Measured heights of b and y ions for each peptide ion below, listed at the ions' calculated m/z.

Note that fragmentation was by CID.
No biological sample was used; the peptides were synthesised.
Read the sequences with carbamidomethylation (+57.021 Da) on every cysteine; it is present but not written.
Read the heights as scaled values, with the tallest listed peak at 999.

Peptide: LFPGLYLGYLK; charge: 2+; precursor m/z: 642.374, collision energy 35
260.197	16	y2
261.160	219	b2
297.186	2	y5^2
358.213	9	b3
415.234	7	b4
423.260	37	y3
435.260	2	y7^2
463.771	1	y8^2
480.282	52	y4
528.318	62	b5
585.832	36	y10^2
593.366	36	y5
691.381	26	b6
756.429	107	y6
804.465	43	b7
861.487	39	b8
869.513	29	y7
926.535	55	y8
1023.587	999	y9
1024.550	753	b9
1137.634	16	b10
1170.656	3	y10

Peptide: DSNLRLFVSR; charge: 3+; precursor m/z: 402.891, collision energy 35
131.579	7	y2^2
175.119	340	y1
181.113	30	y3^2
203.066	89	b2
254.648	117	y4^2
262.151	218	y2
293.651	70	b5^2
311.190	109	y5^2
317.109	95	b3
350.193	152	b6^2
361.219	623	y3
389.240	483	y6^2
423.727	208	b7^2
430.193	46	b4
445.782	999	y7^2
473.261	194	b8^2
502.804	756	y8^2
508.288	239	y4
546.320	106	y9^2
586.294	74	b5
621.372	141	y5
699.378	54	b6
777.473	1	y6
846.447	13	b7

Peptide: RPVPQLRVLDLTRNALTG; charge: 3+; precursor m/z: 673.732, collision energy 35
254.161	16	b2
290.171	1	y3
316.180	6	y6^2
346.216	9	b6^2
353.230	39	b3
361.208	6	y4
423.246	8	y8^2
424.267	111	b7^2
450.282	16	b4
473.801	33	b8^2
475.251	26	y5
480.759	20	y9^2
530.343	76	b9^2
537.301	50	y10^2
578.341	104	b5
587.856	999	b10^2
631.352	53	y6
644.398	97	b11^2
664.886	314	y12^2
691.425	48	b6
694.922	60	b12^2
721.428	21	y13^2
732.400	51	y7
772.973	44	b13^2
785.457	23	y14^2
833.984	213	y15^2
845.484	818	y8
847.526	109	b7
865.513	21	b15^2
883.518	46	y16^2
922.055	34	b16^2
932.044	947	y17^2
946.594	12	b8
960.511	78	y9
972.579	40	b17^2
1059.679	20	b9
1073.595	38	y10
1172.663	87	y11
1174.705	62	b10
1388.837	2	b12
1666.960	1	y15

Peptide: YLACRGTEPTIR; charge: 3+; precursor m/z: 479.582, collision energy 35
175.119	4	y1
195.129	1	y3^2
243.655	14	y4^2
277.155	104	b2
288.203	2	y2
308.177	1	y5^2
332.665	4	b5^2
348.192	13	b3
358.701	1	y6^2
361.176	3	b6^2
389.251	10	y3
411.700	9	b7^2
465.262	10	y8^2
486.303	58	y4
508.222	2	b4
524.748	2	b9^2
545.277	54	y9^2
575.271	1	b10^2
580.796	999	y10^2
615.346	14	y5
637.338	78	y11^2
664.324	2	b5
716.394	1	y6
721.345	2	b6
773.415	3	y7
822.393	3	b7
951.435	9	b8

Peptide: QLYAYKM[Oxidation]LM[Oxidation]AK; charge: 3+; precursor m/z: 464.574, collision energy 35
147.113	17	y1
183.096	3	y3^2
218.150	4	y2
242.150	6	b2
313.156	18	y5^2
365.185	11	y3
377.204	97	y6^2
384.208	39	b6^2
405.213	3	b3
458.735	999	y7^2
478.269	16	y4
494.254	119	y8^2
514.268	2	b8^2
575.785	143	y9^2
623.304	32	b10^2
625.305	29	y5
632.327	23	y10^2
639.314	3	b5
753.400	10	y6
767.409	1	b6
916.463	1	y7

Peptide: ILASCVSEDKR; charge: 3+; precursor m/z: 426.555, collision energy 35
152.111	33	y2^2
175.119	31	y1
209.624	4	y3^2
227.175	937	b2
274.145	6	y4^2
298.213	64	b3
303.214	192	y2
317.661	11	y5^2
385.245	9	b4
418.241	18	y3
447.211	80	y7^2
545.275	5	b5
547.283	35	y4
582.788	999	y10^2
634.315	37	y5
644.344	4	b6
731.376	11	b7
733.384	12	y6
860.418	1	b8
893.415	2	y7
975.445	25	b9
980.447	1	y8

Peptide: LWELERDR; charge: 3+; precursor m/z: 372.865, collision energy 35
175.119	16	y1
223.627	7	y3^2
288.148	10	y4^2
290.146	1	y2
300.171	147	b2
344.690	71	y5^2
409.212	999	y6^2
414.224	2	b6^2
429.213	7	b3
446.247	3	y3
471.738	3	b7^2
502.251	899	y7^2
542.297	2	b4
671.340	1	b5
688.374	1	y5
817.416	1	y6

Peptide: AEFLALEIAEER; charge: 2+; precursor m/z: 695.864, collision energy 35
201.087	14	b2
304.162	188	y2
348.155	205	b3
430.230	3	y7^2
433.204	999	y3
461.239	169	b4
465.748	5	y8^2
504.241	906	y4
532.277	349	b5
595.824	210	y10^2
617.325	610	y5
645.361	554	b6
660.346	10	y11^2
746.368	795	y6
774.403	472	b7
859.452	751	y7
887.487	679	b8
930.489	629	y8
958.524	918	b9
1043.573	162	y9
1087.567	218	b10
1190.642	79	y10
1216.610	115	b11